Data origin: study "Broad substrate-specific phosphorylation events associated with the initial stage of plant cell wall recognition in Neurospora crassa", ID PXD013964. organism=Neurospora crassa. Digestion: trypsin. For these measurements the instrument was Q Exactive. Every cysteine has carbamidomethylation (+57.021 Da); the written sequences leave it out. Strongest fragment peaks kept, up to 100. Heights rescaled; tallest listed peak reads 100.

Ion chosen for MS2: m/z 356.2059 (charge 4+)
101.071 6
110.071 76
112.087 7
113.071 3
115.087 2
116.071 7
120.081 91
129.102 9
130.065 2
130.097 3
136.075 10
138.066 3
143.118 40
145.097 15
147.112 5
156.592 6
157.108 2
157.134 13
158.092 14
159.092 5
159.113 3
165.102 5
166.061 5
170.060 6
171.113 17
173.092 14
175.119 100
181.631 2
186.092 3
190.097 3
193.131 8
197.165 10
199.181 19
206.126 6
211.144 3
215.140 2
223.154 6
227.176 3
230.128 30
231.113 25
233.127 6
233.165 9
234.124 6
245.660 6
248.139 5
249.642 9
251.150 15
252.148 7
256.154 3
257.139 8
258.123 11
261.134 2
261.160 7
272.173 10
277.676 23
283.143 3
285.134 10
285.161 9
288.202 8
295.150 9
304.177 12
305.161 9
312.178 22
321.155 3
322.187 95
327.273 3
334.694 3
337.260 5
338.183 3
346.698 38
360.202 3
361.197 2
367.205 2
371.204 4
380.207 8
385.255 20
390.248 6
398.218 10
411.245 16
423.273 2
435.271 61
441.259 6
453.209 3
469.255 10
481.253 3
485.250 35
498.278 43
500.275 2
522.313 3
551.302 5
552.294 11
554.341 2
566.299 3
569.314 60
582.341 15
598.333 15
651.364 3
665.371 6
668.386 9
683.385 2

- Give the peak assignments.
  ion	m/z
imm H	110.071
imm R-NH3	112.087
imm F	120.081
internal-AV-CO	143.118
internal-TA-CO	145.097
y2++	156.592
y1-H2O	157.108
a2	157.134
y1-NH3	158.092
internal-AV	171.113
internal-TA	173.092
y1	175.119
y3++	206.126
internal-LT	215.140
internal-LH-CO	223.154
internal-FL-CO	233.165
y4++	249.642
internal-LH	251.150
internal-HF-CO	257.139
internal-FL	261.160
internal-HF	285.134
y5++	285.161
y2-NH3	295.150
b3-H2O	304.177
y2	312.178
b3	322.187
y6++	334.694
internal-LHF	398.218
y3	411.245
a4	441.259
b4	469.255
y4-NH3	481.253
y4	498.278
y5-H2O	551.302
y5-NH3	552.294
a5	554.341
y5	569.314
b5	582.341
y6-NH3	651.364
b6-H2O	665.371
y6	668.386
b6	683.385

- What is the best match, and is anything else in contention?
    ALHFLTAVASVHR - 99%

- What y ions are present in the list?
  y1, y2, y3, y4, y5 and y6.

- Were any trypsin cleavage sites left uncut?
  No site was missed.

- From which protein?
  Chromosome segregation protein Cse1 (NCU04104, Q1K6V2), residues 311 to 323.

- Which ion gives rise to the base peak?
  m/z 175.119 corresponds to y1, i.e. the last residue (R), charge 1+.